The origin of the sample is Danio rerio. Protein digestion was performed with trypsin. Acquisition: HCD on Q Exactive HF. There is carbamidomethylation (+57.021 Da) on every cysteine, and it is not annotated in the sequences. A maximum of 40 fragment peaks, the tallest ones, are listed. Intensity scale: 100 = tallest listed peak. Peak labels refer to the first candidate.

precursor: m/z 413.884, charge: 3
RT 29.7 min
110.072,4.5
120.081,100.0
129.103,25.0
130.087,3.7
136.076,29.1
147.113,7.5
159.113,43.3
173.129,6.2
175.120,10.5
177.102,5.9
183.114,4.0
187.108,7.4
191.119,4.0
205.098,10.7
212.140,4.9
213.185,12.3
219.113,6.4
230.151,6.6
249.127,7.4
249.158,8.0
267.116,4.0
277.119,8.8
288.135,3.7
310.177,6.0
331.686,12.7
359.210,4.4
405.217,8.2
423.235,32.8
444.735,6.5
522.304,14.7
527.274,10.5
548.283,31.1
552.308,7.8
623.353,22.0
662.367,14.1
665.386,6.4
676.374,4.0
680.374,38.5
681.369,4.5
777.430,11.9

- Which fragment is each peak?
  175.120: y1, 548.283: y4, 676.374: y5, 777.430: y6, 527.274: y8 2+, 187.108: b2, 444.735: y7-H2O 2+, 159.113: a2, 212.140: internal TK-H2O, 230.151: internal TK, 277.119: internal FE, 120.081: imm F

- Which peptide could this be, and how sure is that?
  {"SVFETKPFER": "confident, 98%"}

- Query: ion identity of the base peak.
  That peak, m/z 120.081, is imm F: the immonium ion of phenylalanine.